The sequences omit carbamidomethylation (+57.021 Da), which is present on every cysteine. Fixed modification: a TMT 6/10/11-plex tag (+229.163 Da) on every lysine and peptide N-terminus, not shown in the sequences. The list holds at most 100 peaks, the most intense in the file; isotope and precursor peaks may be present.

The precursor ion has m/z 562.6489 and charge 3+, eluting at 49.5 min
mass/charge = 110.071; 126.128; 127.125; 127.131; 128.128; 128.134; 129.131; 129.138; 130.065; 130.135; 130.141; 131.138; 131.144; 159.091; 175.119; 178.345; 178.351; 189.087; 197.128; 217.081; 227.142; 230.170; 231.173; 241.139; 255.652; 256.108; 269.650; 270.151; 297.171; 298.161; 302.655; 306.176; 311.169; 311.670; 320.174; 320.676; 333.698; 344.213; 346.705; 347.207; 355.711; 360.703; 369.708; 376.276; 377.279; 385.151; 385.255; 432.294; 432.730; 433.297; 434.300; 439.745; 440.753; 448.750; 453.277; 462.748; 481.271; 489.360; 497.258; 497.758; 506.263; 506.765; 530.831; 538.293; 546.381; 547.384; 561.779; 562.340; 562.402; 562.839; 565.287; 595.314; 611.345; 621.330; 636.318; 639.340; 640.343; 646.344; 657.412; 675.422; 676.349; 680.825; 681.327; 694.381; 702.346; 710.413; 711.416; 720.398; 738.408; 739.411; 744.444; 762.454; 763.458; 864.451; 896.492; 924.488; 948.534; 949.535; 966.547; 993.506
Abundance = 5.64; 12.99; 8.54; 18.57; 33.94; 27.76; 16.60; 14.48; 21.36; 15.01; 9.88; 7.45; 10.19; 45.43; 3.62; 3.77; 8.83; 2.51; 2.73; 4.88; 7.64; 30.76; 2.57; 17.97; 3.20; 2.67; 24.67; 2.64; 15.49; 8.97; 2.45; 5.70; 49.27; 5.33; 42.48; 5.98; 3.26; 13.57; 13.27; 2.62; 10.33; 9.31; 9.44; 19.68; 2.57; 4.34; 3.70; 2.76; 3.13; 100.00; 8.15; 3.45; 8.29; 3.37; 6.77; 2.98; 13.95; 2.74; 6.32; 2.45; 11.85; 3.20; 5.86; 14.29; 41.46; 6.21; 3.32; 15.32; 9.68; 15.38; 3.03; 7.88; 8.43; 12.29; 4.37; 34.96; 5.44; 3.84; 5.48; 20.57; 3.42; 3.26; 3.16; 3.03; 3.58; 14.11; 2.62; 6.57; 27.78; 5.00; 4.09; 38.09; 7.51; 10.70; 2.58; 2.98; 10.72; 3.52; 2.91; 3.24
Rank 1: NHGTVWSEIGK (prob. 0.99)
Monoisotopic mass: 1684.9302 Da; Mass error: -3.2 ppm; Intensity explained: 79%; Bond coverage: 10 of 10; Protein: Cytochrome P450 20A1 (CYP20A1, Q6UW02); Location: 197-207; Organism: Homo sapiens; Measured neutral mass: 1684.925 Da
Peak annotations:
376.276 → y1
433.297 → y2
546.381 → y3
675.422 → y4
762.454 → y5
948.534 → y6
344.213 → b1
481.271 → b2
241.139 → b2^2
538.293 → b3
269.650 → b3^2
639.340 → b4
320.174 → b4^2
738.408 → b5
369.708 → b5^2
924.488 → b6
462.748 → b6^2
506.263 → b7^2
657.412 → y4-18
744.444 → y5-18
621.330 → b4-18
311.169 → b4-18^2
720.398 → b5-18
360.703 → b5-18^2
993.506 → b7-18
497.258 → b7-18^2
453.277 → a2
611.345 → a4
710.413 → a5
896.492 → a6
189.087 → internal-SE-28
217.081 → internal-SE
110.071 → imm H
159.091 → imm W
230.170 → whole tag
126.128 → reporter ion
127.125 → reporter ion
127.131 → reporter ion
128.128 → reporter ion
128.134 → reporter ion
129.131 → reporter ion
129.138 → reporter ion
130.135 → reporter ion
130.141 → reporter ion
131.138 → reporter ion
131.144 → reporter ion
231.173 → whole tag+i
270.151 → b3^2+i
311.670 → b4-18^2+i
320.676 → b4^2+i
377.279 → y1+i
434.300 → y2+i
497.758 → b7-18^2+i
506.765 → b7^2+i
547.384 → y3+i
640.343 → b4+i
711.416 → a5+i
739.411 → b5+i
763.458 → y5+i
949.535 → y6+i

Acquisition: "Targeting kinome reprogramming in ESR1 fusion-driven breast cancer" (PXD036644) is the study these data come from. Species in the dataset: Homo sapiens and Mus musculus. Sample details: material: patient-derived xenograft tumor; clinical group: ER-positive breast cancer; fraction: 05. Digestion enzyme: trypsin. The instrument was LTQ Orbitrap, and the fragmentation method was HCD.